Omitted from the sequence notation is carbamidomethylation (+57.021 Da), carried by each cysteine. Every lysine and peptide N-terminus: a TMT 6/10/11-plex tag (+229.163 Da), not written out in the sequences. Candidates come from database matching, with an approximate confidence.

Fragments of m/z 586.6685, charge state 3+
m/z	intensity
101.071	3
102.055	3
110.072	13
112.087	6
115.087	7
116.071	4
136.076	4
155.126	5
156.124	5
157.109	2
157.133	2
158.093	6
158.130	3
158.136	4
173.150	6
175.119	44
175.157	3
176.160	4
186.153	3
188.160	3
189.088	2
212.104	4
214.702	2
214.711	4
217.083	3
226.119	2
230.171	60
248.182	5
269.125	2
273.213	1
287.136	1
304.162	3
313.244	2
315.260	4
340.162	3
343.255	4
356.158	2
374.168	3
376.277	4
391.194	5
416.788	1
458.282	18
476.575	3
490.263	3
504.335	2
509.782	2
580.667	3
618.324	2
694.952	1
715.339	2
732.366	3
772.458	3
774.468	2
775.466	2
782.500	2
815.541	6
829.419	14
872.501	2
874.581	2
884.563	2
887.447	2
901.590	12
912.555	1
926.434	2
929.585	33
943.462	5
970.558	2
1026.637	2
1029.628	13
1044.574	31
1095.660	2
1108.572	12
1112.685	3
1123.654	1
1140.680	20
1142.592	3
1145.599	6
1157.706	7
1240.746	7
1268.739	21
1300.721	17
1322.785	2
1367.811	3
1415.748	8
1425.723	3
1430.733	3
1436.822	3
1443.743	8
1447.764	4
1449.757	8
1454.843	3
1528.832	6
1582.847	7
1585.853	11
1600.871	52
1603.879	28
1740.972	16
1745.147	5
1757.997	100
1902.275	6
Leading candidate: LDKNPNQVSER
Confidence: 99%
Mass error: -0.0 ppm; Matched intensity: 55%; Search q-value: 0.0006; Species: Homo sapiens; Neutral mass: 1756.984 Da
Marked peaks:
101.07: Imm-Q
102.06: Imm-E
112.09: Imm-R-NH3
157.11: y1-H2O
158.09: y1-NH3
175.12: y1
230.17: cleaved tag
287.14: y2-NH3
304.16: y2
315.26: a1
340.16: internal-PNQ
343.26: b1
374.17: y3-NH3
391.19: y3
458.28: b2
490.26: y4
580.67: prec-H2O+++
618.32: y5
715.34: y6-NH3
732.37: y6
815.54: b3
829.42: y7
901.59: a4
912.56: b4-NH3
926.43: y8-NH3
929.59: b4
943.46: y8
1026.64: b5
1112.69: a6
1123.65: b6-NH3
1140.68: b6
1240.75: a7
1268.74: b7
1300.72: y9
1367.81: b8
1415.75: y10
1436.82: b9-H2O
1454.84: b9
1758.00: prec

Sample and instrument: The sample derives from Homo sapiens. Sample conditions: strain: iPSC line with NKX2-1 GFP and SFTPC tdTomato reporters; material: iPSC-derived alveolar epithelial type 2 cells; genotype: doxycycline-inducible KRAS G12D in AAVS1; extract: whole proteome; tmt mix: doxycycline vs vehicle. The enzyme used for digestion was trypsin. MS instrument: Q Exactive HF-X. These are deconvoluted peaks, so an ion of higher charge, the precursor included, can appear at its 1+ m/z.